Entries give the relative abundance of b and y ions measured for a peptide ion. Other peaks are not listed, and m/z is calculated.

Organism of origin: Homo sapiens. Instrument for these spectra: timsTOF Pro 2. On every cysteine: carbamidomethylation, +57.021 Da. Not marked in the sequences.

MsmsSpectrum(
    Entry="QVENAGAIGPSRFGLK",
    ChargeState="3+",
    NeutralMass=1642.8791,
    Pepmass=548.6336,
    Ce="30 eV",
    mz=[317.218, 357.177, 402.740, 431.251, 487.793, 523.311, 542.257, 551.822, 587.341, 644.362, 670.315, 708.883, 804.473, 861.494, 974.578, 1045.615, 1173.674],
    rel=[59, 47, 95, 100, 41, 50, 13, 56, 71, 48, 31, 64, 36, 30, 39, 20, 28],
    ann=["y3", "b3", "y7^2", "y8^2", "y9^2", "y10^2", "b5", "y11^2", "y12^2", "y13^2", "b7", "y14^2", "y7", "y8", "y9", "y10", "y12"]
)

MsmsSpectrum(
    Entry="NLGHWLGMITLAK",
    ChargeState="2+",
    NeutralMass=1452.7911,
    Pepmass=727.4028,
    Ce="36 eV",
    mz=[721.378, 733.428, 846.512, 909.440, 1032.591, 1123.572, 1226.671],
    rel=[50, 53, 64, 67, 100, 78, 43],
    ann=["b6", "y7", "y8", "b8", "y9", "b10", "y11"]
)

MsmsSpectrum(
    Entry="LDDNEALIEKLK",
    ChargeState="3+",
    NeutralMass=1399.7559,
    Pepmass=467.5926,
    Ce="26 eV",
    mz=[315.713, 388.292, 458.188, 472.295, 517.334, 586.830, 587.231, 630.419, 644.343, 658.268, 743.503, 814.540, 884.436, 943.582, 1057.625],
    rel=[85, 15, 36, 48, 97, 45, 23, 100, 99, 45, 26, 68, 19, 37, 37],
    ann=["y5^2", "y3", "b4", "y8^2", "y4", "y10^2", "b5", "y5", "y11^2", "b6", "y6", "y7", "b8", "y8", "y9"]
)

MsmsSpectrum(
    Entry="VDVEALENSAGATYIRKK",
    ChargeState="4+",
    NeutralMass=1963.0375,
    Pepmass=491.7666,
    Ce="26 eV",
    mz=[431.309, 443.214, 468.785, 504.303, 514.251, 544.393, 547.819, 604.841, 669.362, 707.456, 756.377, 808.504, 825.944, 936.562],
    rel=[64, 53, 100, 65, 38, 48, 28, 64, 92, 46, 82, 63, 50, 71],
    ann=["y3", "b4", "y8^2", "y9^2", "b5", "y4", "y10^2", "y11^2", "y12^2", "y5", "b7", "y6", "y15^2", "y8"]
)

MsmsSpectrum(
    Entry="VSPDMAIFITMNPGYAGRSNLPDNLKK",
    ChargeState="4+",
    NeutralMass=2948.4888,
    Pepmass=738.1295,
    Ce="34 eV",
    mz=[388.292, 601.265, 617.362, 714.349, 714.414, 738.402, 766.913, 815.439, 861.417, 872.460, 937.981, 988.505, 1075.549, 1118.581],
    rel=[83, 14, 84, 77, 59, 94, 48, 65, 36, 100, 31, 82, 16, 75],
    ann=["y3", "b6", "y5", "b7", "y6", "y13^2", "y14^2", "y15^2", "b8", "y16^2", "y17^2", "y18^2", "b10", "y20^2"]
)

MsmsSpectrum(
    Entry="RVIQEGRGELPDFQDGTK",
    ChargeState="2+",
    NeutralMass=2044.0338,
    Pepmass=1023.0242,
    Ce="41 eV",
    mz=[683.383, 695.336, 907.416, 1025.549, 1350.712],
    rel=[51, 59, 52, 100, 37],
    ann=["b6", "y6", "y8", "b9", "b12"]
)

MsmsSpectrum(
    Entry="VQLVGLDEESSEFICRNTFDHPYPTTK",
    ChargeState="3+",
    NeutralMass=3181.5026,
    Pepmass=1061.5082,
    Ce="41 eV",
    mz=[341.218, 440.287, 497.308, 843.436, 1056.994, 1105.531, 1170.544, 1229.553, 1286.611, 1287.066, 1372.119, 1421.653, 1478.195],
    rel=[73, 83, 48, 9, 86, 55, 77, 24, 9, 100, 73, 8, 87],
    ann=["b3", "b4", "b5", "y7", "y17^2", "y9", "b20^2", "y20^2", "b12", "y21^2", "y23^2", "y24^2", "y25^2"]
)

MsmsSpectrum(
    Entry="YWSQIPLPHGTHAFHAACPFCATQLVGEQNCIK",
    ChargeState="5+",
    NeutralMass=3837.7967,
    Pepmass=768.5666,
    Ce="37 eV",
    mz=[350.150, 534.270, 662.329, 678.325, 791.372, 848.393, 882.924, 888.461, 947.461, 1060.546, 1188.604],
    rel=[72, 15, 60, 100, 48, 14, 52, 40, 37, 40, 31],
    ann=["b2", "y4", "y5", "b5", "y6", "y7", "y15^2", "b7", "y8", "y9", "y10"]
)

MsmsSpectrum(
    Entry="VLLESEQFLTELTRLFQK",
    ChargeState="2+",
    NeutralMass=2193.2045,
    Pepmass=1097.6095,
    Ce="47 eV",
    mz=[326.244, 455.286, 535.324, 542.318, 671.361, 792.473, 799.420, 905.557, 946.488, 1034.599, 1135.647, 1160.620, 1248.731, 1395.799, 1402.746, 1523.858],
    rel=[56, 86, 30, 74, 29, 42, 28, 60, 64, 61, 35, 73, 100, 55, 18, 48],
    ann=["b3", "b4", "y4", "b5", "b6", "y6", "b7", "y7", "b8", "y8", "y9", "b10", "y10", "y11", "b12", "y12"]
)

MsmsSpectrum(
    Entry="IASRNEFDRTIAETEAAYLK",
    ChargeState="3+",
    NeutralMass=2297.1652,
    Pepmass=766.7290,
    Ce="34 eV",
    mz=[423.260, 683.372, 867.426, 902.945, 924.467, 933.442, 938.463, 995.504, 1019.995],
    rel=[43, 63, 67, 100, 5, 49, 46, 41, 40],
    ann=["y3", "y12^2", "b15^2", "b16^2", "y8", "b8", "b17^2", "y9", "b18^2"]
)

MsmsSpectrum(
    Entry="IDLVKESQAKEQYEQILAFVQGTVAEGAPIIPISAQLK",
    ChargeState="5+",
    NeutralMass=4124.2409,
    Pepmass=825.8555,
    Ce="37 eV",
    mz=[378.734, 435.276, 441.271, 457.253, 459.293, 540.345, 546.325, 659.409, 668.895, 698.408, 704.414, 756.461, 785.440, 831.423, 869.545, 895.452, 897.012, 913.499, 946.546, 951.994, 982.630, 984.536, 1008.536, 1044.055, 1055.599, 1079.682, 1117.589, 1150.719, 1167.123, 1207.741, 1231.152, 1259.663, 1310.187, 1336.783, 1369.732, 1407.821, 1523.790, 1661.838],
    rel=[28, 16, 27, 19, 42, 27, 10, 28, 21, 26, 22, 100, 4, 28, 33, 18, 13, 14, 35, 28, 5, 19, 14, 18, 25, 33, 20, 24, 17, 14, 20, 10, 29, 5, 13, 19, 11, 13],
    ann=["y7^2", "y8^2", "b4", "b8^2", "y4", "y10^2", "y5", "y6", "y13^2", "b6", "y14^2", "y7", "b7", "b14^2", "y8", "b15^2", "y18^2", "b8", "y19^2", "b16^2", "y9", "b9", "b17^2", "b18^2", "y21^2", "y10", "b19^2", "y11", "b20^2", "y12", "b21^2", "b22^2", "b23^2", "y13", "b12", "y14", "b28^2", "b14"]
)

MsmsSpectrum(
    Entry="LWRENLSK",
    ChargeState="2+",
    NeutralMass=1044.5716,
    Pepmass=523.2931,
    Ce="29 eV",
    mz=[234.145, 590.314, 699.357, 746.416, 812.441, 899.473, 932.495],
    rel=[83, 42, 81, 60, 99, 100, 61],
    ann=["y2", "y5", "b5", "y6", "b6", "b7", "y7"]
)